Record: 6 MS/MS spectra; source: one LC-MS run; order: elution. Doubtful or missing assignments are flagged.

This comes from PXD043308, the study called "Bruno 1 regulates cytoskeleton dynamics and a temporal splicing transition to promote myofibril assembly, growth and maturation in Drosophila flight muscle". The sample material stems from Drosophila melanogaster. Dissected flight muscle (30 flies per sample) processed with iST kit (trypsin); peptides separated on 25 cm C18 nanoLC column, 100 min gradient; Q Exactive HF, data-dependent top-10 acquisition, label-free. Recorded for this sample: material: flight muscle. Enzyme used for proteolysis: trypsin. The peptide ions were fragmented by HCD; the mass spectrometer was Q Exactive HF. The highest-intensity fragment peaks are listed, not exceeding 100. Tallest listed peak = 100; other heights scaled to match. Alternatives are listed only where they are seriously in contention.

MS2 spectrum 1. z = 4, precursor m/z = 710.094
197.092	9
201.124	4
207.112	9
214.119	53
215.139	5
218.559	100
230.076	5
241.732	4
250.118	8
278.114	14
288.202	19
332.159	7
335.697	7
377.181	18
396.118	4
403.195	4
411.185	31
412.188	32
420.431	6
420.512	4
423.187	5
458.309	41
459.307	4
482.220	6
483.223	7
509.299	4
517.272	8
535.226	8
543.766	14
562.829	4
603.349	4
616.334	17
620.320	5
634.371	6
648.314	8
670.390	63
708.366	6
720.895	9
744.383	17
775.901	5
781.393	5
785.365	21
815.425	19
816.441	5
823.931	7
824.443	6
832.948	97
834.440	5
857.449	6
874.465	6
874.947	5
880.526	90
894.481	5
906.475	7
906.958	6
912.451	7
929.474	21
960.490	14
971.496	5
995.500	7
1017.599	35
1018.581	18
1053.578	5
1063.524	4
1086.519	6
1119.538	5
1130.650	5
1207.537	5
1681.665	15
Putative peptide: VNYASNDGGFM(ox)PQGDHIHPIPDAIVR as its M+1 isotope
Conf.: 90%
Intensity explained: 49% | Protein: Cuticular protein 49Ac, isoform C (Cpr49Ac, Q7JR69) | Taxon: Drosophila melanogaster
Matched peaks:
| m/z | ion |
|---|---|
| 458.309 | y4 |
| 670.390 | y6 |
| 335.697 | y6^2+ |
| 880.526 | y8 |
| 1017.599 | y9 |
| 509.299 | y9^2+ |
| 1130.650 | y10 |
| 634.371 | y11^2+ |
| 832.948 | y15^2+ |
| 906.475 | y16^2+ |
| 214.119 | b2 |
| 377.181 | b3 |
| 775.901 | y14-NH3^2+ |
| 823.931 | y15-H2O^2+ |
| 824.443 | y15-NH3^2+ |
| 874.465 | y16-CH4SO^2+ |
| 971.496 | y17-NH3^2+ |
| 197.092 | b2-NH3 |
| 230.076 | int ND |
| 250.118 | int NY-CO |
| 278.114 | int NY |
| 535.226 | int PQGDH |
| 648.314 | int PQGDHI |

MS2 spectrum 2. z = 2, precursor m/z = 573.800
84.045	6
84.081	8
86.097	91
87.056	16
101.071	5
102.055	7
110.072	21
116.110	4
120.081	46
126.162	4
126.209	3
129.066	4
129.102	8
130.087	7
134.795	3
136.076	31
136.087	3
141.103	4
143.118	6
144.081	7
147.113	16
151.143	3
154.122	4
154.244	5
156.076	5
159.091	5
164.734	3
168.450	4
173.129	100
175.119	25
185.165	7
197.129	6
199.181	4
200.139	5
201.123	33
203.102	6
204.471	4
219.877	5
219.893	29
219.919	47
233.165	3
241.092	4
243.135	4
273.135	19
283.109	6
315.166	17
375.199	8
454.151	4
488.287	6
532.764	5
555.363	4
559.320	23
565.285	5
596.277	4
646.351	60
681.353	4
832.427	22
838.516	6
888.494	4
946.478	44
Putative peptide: SINWSALAER
Conf.: 99%
Intensity explained: 55% | Protein: ATP synthase subunit d, mitochondrial (ATPsynD, Q24251) | Taxon: Drosophila melanogaster
Matched peaks:
| m/z | ion |
|---|---|
| 175.119 | y1 |
| 375.199 | y3 |
| 488.287 | y4 |
| 559.320 | y5 |
| 646.351 | y6 |
| 832.427 | y7 |
| 946.478 | y8 |
| 201.123 | b2 |
| 315.166 | b3 |
| 173.129 | a2 |
| 565.285 | precursor-NH3^2+ |
| 84.045 | imm. E-H2O |
| 86.097 | imm. L/I |
| 87.056 | imm. N |
| 102.055 | imm. E |
| 159.091 | imm. W |

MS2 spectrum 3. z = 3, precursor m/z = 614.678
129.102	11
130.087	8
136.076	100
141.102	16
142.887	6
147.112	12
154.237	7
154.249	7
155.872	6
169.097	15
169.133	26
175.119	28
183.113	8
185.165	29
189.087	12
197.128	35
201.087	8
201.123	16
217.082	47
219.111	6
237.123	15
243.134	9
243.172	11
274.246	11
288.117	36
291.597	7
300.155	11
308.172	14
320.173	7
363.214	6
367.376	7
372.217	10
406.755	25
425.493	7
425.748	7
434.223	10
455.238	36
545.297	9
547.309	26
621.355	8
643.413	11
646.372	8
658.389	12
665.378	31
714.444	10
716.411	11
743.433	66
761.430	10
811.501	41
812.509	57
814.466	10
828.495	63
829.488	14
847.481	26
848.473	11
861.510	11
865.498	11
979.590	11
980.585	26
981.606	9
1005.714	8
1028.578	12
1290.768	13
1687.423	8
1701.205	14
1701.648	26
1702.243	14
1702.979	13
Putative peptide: IH(cam)FPLVTYAPVISAEK
Conf.: 40%
Lower-ranked matches: (cam)-IHFPLVTYAPVISAEK (prob. 35%)
Matched peaks (top candidate):
| m/z | ion |
|---|---|
| 147.112 | y1 |
| 434.223 | y4 |
| 547.309 | y5 |
| 646.372 | y6 |
| 743.433 | y7 |
| 372.217 | y7^2+ |
| 814.466 | y8 |
| 308.172 | b2 |
| 455.238 | b3 |
| 665.378 | b5 |
| 865.498 | b7 |
| 848.473 | b15^2+ |
| 129.102 | y1-H2O |
| 130.087 | y1-NH3 |
| 363.214 | y7-H2O^2+ |
| 847.481 | b7-H2O |
| 288.117 | int SAE |
| 136.076 | imm. Y |

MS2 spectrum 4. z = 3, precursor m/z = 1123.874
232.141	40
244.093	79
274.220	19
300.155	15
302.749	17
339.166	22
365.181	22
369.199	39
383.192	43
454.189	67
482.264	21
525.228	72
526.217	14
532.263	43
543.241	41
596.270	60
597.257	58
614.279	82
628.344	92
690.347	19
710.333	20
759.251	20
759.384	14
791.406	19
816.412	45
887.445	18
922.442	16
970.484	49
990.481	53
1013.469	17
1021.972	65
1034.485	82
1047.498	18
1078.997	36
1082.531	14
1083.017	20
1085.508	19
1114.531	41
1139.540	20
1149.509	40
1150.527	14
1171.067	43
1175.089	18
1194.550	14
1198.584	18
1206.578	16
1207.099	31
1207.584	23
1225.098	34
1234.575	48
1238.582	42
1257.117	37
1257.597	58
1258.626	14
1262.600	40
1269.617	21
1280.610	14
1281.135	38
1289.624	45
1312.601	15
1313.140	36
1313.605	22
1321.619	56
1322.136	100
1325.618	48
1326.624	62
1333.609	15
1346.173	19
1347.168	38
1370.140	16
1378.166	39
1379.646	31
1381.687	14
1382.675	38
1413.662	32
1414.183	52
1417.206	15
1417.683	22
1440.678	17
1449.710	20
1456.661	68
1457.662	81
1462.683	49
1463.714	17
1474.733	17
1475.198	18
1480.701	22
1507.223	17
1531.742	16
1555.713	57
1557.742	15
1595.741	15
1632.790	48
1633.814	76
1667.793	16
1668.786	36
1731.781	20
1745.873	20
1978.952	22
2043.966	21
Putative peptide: ENLDAAIETALANPVDHNFAIDM(ox)AGNLYHGR as its M+1 isotope
Conf.: 99%
Intensity explained: 47% | Protein: Small ribosomal subunit protein mS26 (mRpS26, Q9VVN2) | Taxon: Drosophila melanogaster
Matched peaks:
| m/z | ion |
|---|---|
| 232.141 | y2 |
| 369.199 | y3 |
| 532.263 | y4 |
| 759.384 | y6 |
| 816.412 | y7 |
| 887.445 | y8 |
| 1034.485 | y9 |
| 1149.509 | y10 |
| 1262.600 | y11 |
| 1480.701 | y13 |
| 1731.781 | y15 |
| 1021.972 | y18^2+ |
| 1078.997 | y19^2+ |
| 1114.531 | y20^2+ |
| 1171.067 | y21^2+ |
| 1206.578 | y22^2+ |
| 1257.117 | y23^2+ |
| 1321.619 | y24^2+ |
| 1378.166 | y25^2+ |
| 244.093 | b2 |
| 543.241 | b5 |
| 614.279 | b6 |
| 970.484 | y9-CH4SO |
| 1085.508 | y10-CH4SO |
| 1462.683 | y13-H2O |
| 1667.793 | y15-CH4SO |
| 1978.952 | y18-CH4SO |
| 1013.469 | y18-NH3^2+ |
| 1225.098 | y23-CH4SO^2+ |
| 1289.624 | y24-CH4SO^2+ |
| 1312.601 | y24-H2O^2+ |
| 1346.173 | y25-CH4SO^2+ |
| 1440.678 | y27-NH3^2+ |
| 339.166 | b3-H2O |
| 454.189 | b4-H2O |
| 525.228 | b5-H2O |
| 526.217 | b5-NH3 |
| 596.270 | b6-H2O |
| 597.257 | b6-NH3 |
| 710.333 | b7-NH3 |
| 300.155 | int LDA |
| 1668.786 | y15-CH4SO iso1 |

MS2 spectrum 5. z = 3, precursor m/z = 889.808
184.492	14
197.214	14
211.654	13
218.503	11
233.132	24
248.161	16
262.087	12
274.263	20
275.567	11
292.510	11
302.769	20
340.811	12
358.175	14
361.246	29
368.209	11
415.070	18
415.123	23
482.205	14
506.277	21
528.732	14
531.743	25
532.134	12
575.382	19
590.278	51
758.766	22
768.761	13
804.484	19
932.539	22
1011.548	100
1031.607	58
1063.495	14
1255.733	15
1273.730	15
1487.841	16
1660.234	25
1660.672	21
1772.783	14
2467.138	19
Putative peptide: TC(cam)TSTVTETVVAAAELVQTQTILTK as its M+2 isotope
Conf.: 90%
Intensity explained: 27% | Protein: A kinase anchor protein 200, isoform D (Akap200, Q86BM5) | Taxon: Drosophila melanogaster
Matched peaks:
| m/z | ion |
|---|---|
| 248.161 | y2 |
| 361.246 | y3 |
| 575.382 | y5 |
| 804.484 | y7 |
| 932.539 | y8 |
| 1031.607 | y9 |
| 1273.730 | y11 |
| 262.087 | b2 |
| 1255.733 | y11-H2O |
| 358.175 | int QTQ |

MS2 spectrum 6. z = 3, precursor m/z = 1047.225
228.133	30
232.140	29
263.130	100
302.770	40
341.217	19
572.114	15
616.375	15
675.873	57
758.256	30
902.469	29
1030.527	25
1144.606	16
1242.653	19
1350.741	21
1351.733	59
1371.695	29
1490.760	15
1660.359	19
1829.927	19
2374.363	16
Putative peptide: INLFEILGDQVPSEVINNLQSQVDQIGR as its M+1 isotope
Conf.: 90%
Intensity explained: 30% | Protein: Uncharacterized protein, isoform A (Dmel\CG17127, Q9VKQ2) | Taxon: Drosophila melanogaster
Matched peaks:
| m/z | ion |
|---|---|
| 232.140 | y2 |
| 902.469 | y8 |
| 1030.527 | y9 |
| 1371.695 | y12 |
| 228.133 | b2 |
| 341.217 | b3 |
| 1242.653 | b11 |